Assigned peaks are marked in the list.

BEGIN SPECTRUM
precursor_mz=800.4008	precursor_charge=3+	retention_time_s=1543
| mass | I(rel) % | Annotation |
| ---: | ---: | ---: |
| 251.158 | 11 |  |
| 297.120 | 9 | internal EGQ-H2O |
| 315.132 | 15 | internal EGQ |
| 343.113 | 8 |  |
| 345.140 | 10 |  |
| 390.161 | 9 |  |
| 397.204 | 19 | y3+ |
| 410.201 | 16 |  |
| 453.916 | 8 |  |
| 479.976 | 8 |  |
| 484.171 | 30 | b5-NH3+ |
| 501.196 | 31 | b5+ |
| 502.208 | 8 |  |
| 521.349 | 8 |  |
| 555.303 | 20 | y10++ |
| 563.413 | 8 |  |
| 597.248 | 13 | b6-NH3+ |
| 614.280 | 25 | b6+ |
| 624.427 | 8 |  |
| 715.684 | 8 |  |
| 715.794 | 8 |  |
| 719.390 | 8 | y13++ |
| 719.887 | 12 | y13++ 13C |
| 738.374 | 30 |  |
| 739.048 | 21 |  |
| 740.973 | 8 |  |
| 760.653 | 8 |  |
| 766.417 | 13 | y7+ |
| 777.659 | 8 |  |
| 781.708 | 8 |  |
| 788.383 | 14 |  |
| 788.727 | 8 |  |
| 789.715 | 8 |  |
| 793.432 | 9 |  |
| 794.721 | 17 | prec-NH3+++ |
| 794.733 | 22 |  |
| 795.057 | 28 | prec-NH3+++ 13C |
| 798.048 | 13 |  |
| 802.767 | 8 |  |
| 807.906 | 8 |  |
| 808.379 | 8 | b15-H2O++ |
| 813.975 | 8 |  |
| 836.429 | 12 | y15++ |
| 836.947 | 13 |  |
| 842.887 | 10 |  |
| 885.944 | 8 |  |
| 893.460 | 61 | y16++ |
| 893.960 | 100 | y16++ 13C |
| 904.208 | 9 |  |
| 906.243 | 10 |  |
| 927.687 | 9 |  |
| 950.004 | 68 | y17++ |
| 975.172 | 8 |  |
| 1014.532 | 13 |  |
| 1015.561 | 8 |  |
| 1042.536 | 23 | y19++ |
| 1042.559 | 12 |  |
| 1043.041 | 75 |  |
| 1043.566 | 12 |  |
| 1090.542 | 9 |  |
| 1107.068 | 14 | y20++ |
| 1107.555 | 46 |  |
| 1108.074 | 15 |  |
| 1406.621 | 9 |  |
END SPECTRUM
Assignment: GEEGQLNSFSQLKSQGAQLKSY, strong
Modifications: none | Elemental formula: C103H163N29O37 | Theoretical neutral mass: 2398.1765 Da | Error: +1.7 ppm | Bonds covered: 9 of 21 | Precursor neutral mass: 2398.181 Da | Stretches of unproven order: G1-E2, G4-Q5, S8-F9, S10-L12, K13-Q15, G16-L19, K20-Y22

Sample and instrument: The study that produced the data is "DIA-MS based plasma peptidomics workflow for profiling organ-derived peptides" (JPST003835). The sample comes from Mus musculus. Protease digestion: not performed. Mass spectrometer: timsTOF HT.